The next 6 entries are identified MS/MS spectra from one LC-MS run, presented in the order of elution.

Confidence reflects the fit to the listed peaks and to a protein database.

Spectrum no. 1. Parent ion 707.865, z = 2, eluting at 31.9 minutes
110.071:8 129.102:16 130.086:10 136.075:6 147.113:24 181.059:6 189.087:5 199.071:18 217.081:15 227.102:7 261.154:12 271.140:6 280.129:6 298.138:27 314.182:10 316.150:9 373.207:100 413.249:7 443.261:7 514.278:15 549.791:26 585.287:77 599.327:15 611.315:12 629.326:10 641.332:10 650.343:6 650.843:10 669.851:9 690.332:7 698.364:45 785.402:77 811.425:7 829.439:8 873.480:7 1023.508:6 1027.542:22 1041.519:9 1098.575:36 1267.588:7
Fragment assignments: 147.113 = y1 +K; 373.207 = y3 +PE; 585.287 = y5 +PD; 698.364 = y6 +L; 785.402 = y7 +S; 1027.542 = y8 +K[+114.0429]; 514.278 = y8^2; 1098.575 = y9 +A; 549.791 = y9^2; 599.327 = y10^2 +V; 217.081 = b2 +ES; 316.150 = b3 +V; 629.326 = b5 +AK[+114.0429]; 829.439 = b7 +SL; 1041.519 = b9 +PD; 129.102 = y1-18; 130.086 = y1-17; 199.071 = b2-18; 298.138 = b3-18; 611.315 = b5-18; 811.425 = b7-18; 1023.508 = b9-18; 189.087 = a2; 227.102 = PE internal; 314.182 = AK[+114.0429] internal; 413.249 = VAK[+114.0429] internal; 443.261 = K[+114.0429]SL internal
Candidates:
1) ESVAK[+114.0429]SLPDPEK isolated at M+1: very high
PTMs: a diglycine remnant of ubiquitin on K5
Backbone bonds with an ion: 8 of 11

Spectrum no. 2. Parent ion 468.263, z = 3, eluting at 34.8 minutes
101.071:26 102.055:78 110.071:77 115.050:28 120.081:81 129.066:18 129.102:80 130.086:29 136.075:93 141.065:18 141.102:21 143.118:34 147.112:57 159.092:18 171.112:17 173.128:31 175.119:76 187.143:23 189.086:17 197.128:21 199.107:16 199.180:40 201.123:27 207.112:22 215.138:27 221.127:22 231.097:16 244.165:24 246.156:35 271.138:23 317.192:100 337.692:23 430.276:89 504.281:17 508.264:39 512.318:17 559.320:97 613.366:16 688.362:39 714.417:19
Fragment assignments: 175.119 = y1 +R; 246.156 = y2 +A; 317.192 = y3 +A; 430.276 = y4 +L; 559.320 = y5 +E; 688.362 = y6 +E; 512.318 = b4; 613.366 = b5 +T; 714.417 = b6 +T; 102.055 = imm(E)
Candidates:
1) VK[+114.0429]GLTTEELAAR isolated at M+1: very high
PTMs: a diglycine remnant of ubiquitin on K2
Backbone bonds with an ion: 8 of 11
Organism: Arabidopsis thaliana

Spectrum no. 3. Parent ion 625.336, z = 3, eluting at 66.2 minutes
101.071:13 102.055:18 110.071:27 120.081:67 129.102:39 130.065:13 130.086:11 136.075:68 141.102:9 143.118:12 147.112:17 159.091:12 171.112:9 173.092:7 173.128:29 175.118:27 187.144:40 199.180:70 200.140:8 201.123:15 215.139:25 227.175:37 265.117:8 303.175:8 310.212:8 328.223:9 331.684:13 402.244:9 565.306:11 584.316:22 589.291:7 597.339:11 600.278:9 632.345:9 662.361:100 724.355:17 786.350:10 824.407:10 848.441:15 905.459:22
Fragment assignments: 175.118 = y1 +R; 303.175 = y2 +Q; 402.244 = y3 +V; 565.306 = y4 +Y; 662.361 = y5 +P; 331.684 = y5^2; 848.441 = y6 +W; 905.459 = y7 +G; 724.355 = y11^2; 824.407 = y13^2 +TV; 227.175 = b2 +LL; 328.223 = b3 +T; 310.212 = b3-18; 199.180 = a2; 173.128 = TV-28 internal; 187.144 = LT-28 internal; 201.123 = TV internal; 215.139 = LT internal; 101.071 = imm(Q); 136.075 = imm(Y); 159.091 = imm(W)
Candidates:
1) LLTVN[+0.9840]GQK[+114.0429]GWPYVQR: high
2) LLTVNGQ[+0.9840]K[+114.0429]GWPYVQR: very low
PTMs: deamidation on N5 and a diglycine remnant of ubiquitin on K8
Backbone bonds with an ion: 10 of 14

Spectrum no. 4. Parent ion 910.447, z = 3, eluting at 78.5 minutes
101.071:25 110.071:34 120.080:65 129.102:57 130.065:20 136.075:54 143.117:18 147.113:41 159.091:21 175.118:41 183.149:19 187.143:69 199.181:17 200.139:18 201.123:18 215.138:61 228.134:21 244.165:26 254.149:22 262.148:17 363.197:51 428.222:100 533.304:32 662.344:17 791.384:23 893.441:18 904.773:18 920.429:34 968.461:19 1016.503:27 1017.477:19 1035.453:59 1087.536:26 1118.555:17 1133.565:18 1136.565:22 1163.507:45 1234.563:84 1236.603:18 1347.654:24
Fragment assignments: 175.118 = y1 +R; 262.148 = y2 +S; 363.197 = y3 +T; 533.304 = y5 +GL; 662.344 = y6 +E; 791.384 = y7 +E; 920.429 = y8 +E; 1035.453 = y9 +D; 1163.507 = y10 +Q; 1234.563 = y11 +A; 428.222 = b3 +NAK[+114.0429]; 1236.603 = b12-17; 904.773 = parent-17^3; 187.143 = LT-28 internal; 201.123 = LS internal; 215.138 = LT internal; 254.149 = PVG internal; 101.071 = imm(Q)
Candidates:
1) NAK[+114.0429]PVGLSN[+0.9840]GLSEIAQDEEEGLTSR: high
2) NAK[+114.0429]PVGLSNGLSEIAQDEEEGLTSR isolated at M+1: very low
The 1 Da shift has two readings: isotope or deamidation.
PTMs: a diglycine remnant of ubiquitin on K3 and deamidation on N9
Backbone bonds with an ion: 11 of 24

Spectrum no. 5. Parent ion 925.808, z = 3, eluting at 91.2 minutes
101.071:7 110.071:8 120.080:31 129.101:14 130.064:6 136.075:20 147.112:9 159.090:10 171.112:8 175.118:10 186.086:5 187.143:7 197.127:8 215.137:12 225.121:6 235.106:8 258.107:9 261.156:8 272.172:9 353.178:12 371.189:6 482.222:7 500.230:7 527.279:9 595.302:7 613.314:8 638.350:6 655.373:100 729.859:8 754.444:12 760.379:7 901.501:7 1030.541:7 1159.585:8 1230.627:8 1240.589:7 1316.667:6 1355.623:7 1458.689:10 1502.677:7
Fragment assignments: 147.112 = y1 +K; 261.156 = y2 +N; 655.373 = y6; 754.444 = y7 +V; 901.501 = y8 +F; 1030.541 = y9 +E; 1159.585 = y10 +E; 1230.627 = y11 +A; 1458.689 = y13 +PM; 729.859 = y13^2; 371.189 = b3 +ELQ; 500.230 = b4 +E; 613.314 = b5 +L; 760.379 = b6 +F; 1316.667 = b10; 129.101 = y1-18; 638.350 = y6-17; 225.121 = b2-18; 353.178 = b3-18; 482.222 = b4-18; 595.302 = b5-18; 215.137 = a2; 197.127 = VP internal; 235.106 = FS internal; 258.107 = QE internal; 101.071 = imm(Q); 120.080 = imm(F)
Candidates:
1) ELQELFSK[+114.0429]LNPMAEEFVPPSLNK isolated at M+1: very high
PTMs: a diglycine remnant of ubiquitin on K8
Backbone bonds with an ion: 13 of 22

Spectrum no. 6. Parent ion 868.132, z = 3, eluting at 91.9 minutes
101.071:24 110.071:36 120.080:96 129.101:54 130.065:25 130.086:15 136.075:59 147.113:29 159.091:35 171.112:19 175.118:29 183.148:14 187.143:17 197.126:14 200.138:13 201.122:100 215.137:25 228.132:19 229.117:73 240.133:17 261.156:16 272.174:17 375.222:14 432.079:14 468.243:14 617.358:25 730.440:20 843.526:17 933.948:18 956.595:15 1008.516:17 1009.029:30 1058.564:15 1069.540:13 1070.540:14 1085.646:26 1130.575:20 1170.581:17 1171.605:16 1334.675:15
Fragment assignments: 147.113 = y1 +K; 375.222 = y3 +EV; 617.358 = y4 +K[+114.0429]; 730.440 = y5 +L; 843.526 = y6 +L; 956.595 = y7 +L; 1085.646 = y8 +E; 1008.516 = y17^2; 229.117 = b2 +DI; 129.101 = y1-18; 130.086 = y1-17; 468.243 = b5-18; 201.122 = a2; 228.132 = VGA internal; 101.071 = imm(Q)
Candidates:
1) DILGSVGAETEDSQIELLLK[+114.0429]EVK isolated at M+2: high
PTMs: a diglycine remnant of ubiquitin on K20
Backbone bonds with an ion: 9 of 22

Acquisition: Species of origin: Arabidopsis thaliana. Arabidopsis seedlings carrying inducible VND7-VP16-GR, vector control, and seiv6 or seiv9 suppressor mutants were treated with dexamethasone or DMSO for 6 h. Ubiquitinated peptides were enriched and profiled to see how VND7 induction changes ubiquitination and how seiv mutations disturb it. Sample details: material: seedling; treatment: dexamethasone (DEX); dose: 10 uM; time: 6 h; medium: Murashige and Skoog medium; extract: ubiquitin remnant (K-ε-GG) peptide immunoprecipitation. Proteins were subjected to digestion with trypsin. The mass spectrometer used was Q Exactive Plus, with HCD as the fragmentation method.